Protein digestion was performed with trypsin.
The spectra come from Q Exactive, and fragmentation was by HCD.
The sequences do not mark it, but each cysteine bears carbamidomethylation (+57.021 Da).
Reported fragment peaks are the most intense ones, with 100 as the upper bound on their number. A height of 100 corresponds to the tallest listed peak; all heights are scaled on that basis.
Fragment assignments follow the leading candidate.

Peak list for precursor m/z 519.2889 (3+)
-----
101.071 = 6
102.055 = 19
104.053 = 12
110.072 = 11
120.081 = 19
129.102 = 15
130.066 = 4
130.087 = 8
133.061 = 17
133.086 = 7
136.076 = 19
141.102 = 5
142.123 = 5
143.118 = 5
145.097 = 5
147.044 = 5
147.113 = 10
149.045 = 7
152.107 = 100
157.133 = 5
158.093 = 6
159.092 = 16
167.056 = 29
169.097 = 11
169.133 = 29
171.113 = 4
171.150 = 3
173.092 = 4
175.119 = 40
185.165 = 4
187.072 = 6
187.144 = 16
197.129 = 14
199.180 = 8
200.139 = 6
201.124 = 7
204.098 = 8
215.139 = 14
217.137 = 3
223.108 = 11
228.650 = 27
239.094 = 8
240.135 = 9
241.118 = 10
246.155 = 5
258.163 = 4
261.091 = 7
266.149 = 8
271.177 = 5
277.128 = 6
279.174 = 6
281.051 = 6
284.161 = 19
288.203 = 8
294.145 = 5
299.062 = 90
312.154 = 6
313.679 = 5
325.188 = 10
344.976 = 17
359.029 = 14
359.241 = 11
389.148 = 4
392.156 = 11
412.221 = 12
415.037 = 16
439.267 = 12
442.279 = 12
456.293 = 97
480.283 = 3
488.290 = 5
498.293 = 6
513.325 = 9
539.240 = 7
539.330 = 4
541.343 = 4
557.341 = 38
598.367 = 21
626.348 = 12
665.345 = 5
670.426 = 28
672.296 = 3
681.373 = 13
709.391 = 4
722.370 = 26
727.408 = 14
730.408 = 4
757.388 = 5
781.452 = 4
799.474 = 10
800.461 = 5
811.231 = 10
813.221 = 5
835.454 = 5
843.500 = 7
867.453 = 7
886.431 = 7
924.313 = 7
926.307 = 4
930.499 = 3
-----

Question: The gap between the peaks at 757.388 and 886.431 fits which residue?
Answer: The observed gap, 129.043, agrees with the residue mass of glutamate (E), 129.043.

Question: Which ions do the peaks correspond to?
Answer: {"y1 +R": 175.119, "y2 +I": 288.203, "y3 +A": 359.241, "y4 +P": 456.293, "y4^2+": 228.650, "y5 +T": 557.341, "y5^2+": 279.174, "y6 +I": 670.426, "y7 +E": 799.474, "b2 +IT": 215.139, "b4 +SK(cr)": 498.293, "b5 +Q": 626.348, "b5^2+": 313.679, "b6 +M": 757.388, "b7 +E": 886.431, "y1-NH3": 158.093, "y2-NH3": 271.177, "y4-NH3": 439.267, "y5-H2O": 539.330, "y7-H2O": 781.452, "b2-H2O": 197.129, "b3-H2O": 284.161, "b4-H2O": 480.283, "a2": 187.144, "QME internal": 389.148, "SK(cr)Q internal": 412.221, "imm(Q)": 101.071, "imm(E)": 102.055, "imm(M)": 104.053}

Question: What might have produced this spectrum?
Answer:
* ITSK(cr)QMEITPAIR, 90%

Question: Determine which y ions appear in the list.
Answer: y1, y2, y3, y4, y5, y6 and y7.

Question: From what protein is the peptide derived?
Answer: Ribosome-associated factor Y (yfiA, P0AD51), residues 5 to 17.

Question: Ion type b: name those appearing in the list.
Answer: b2, b4, b5, b6 and b7.

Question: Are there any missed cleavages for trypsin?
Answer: No missed cleavages.